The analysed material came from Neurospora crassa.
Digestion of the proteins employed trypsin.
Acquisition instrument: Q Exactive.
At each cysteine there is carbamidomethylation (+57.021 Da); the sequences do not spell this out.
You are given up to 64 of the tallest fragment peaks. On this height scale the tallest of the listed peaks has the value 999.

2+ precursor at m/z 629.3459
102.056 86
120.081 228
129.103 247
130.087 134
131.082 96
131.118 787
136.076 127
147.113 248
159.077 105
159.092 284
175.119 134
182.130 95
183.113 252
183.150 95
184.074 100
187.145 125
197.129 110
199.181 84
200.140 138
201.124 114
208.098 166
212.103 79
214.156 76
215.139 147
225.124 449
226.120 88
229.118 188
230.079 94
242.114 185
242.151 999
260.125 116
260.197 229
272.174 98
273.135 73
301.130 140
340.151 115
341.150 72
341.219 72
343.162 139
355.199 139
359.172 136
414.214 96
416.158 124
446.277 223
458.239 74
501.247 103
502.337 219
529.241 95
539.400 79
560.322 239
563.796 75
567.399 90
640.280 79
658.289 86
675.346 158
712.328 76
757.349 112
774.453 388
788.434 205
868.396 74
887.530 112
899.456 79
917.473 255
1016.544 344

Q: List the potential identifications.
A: IQVELDNWLK
Chance of being right: 99%

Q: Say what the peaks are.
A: 147.113 [y1+ +K], 260.197 [y2+ +L], 446.277 [y3+ +W], 560.322 [y4+ +N], 675.346 [y5+ +D], 788.434 [y6+ +L], 917.473 [y7+ +E], 1016.544 [y8+ +V], 242.151 [b2+ +IQ], 341.219 [b3+ +V], 129.103 [y1-H2O+], 130.087 [y1-NH3+], 899.456 [y7-H2O+], 563.796 [y9-H2O++], 225.124 [b2-NH3+], 214.156 [a2+], 343.162 [int LDN], 414.214 [int NWL], 416.158 [int DNW], 529.241 [int LDNW], 102.056 [imm(E)], 159.092 [imm(W)]

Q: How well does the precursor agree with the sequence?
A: The computed m/z is 629.3455; the error is therefore +0.6 ppm.

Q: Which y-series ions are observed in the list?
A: y1, y2, y3, y4, y5, y6, y7 and y8.

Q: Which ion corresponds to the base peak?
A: m/z 242.151 is due to b2+, that is, the first 2 residues (IQ), charge 1+.